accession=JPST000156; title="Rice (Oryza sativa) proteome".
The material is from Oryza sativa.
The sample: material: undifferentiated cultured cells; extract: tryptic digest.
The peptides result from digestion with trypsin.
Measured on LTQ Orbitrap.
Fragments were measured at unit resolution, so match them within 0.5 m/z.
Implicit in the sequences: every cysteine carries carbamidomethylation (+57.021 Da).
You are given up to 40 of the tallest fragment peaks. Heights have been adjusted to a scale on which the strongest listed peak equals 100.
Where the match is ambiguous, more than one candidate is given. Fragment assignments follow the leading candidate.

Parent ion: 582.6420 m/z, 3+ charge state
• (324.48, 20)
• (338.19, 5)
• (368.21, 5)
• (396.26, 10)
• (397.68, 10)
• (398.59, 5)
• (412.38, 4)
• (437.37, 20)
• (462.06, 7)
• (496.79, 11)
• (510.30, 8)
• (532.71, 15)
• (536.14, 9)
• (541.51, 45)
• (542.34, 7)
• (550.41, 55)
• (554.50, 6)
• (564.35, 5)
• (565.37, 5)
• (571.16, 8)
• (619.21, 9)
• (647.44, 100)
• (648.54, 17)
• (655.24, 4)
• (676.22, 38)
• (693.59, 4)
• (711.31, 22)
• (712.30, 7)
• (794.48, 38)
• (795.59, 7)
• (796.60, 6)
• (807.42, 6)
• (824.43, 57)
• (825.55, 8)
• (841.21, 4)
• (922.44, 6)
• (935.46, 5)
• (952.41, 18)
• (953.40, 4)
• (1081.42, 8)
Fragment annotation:
338.19	y2 +YR
437.37	y3 +V
550.41	y4 +L
647.44	y5 +P
324.48	y5^2+
794.48	y6 +F
397.68	y6^2+
462.06	y7^2+ +K
619.21	y10^2+ +SNI
676.22	y11^2+ +N
496.79	y12^3+ +H
396.26	b3 +[Gln->pyro-Glu]-QFH
510.30	b4 +N
711.31	b6 +SN
824.43	b7 +I
952.41	b8 +K
807.42	b7-NH3
935.46	b8-NH3
541.51	b9-H2O^2+
368.21	a3
648.54	y5 iso1
712.30	b6 iso1
795.59	y6 iso1
825.55	b7 iso1
953.40	b8 iso1
Interpretation: [Gln->pyro-Glu]-QFHNSNIKFPLVYR
Estimated confidence: high
Mods: cyclisation to pyroglutamate on the N-terminus; Chemical formula: C83H120N22O20; Calculated monoisotopic mass: 1744.9049 Da; Precursor error: -0.4 ppm; Protein: 60S ribosomal protein L18a (Os05g0565000, B9FI54); Position in protein: 143-156; Taxon: Oryza sativa; Precursor neutral mass: 1744.904 Da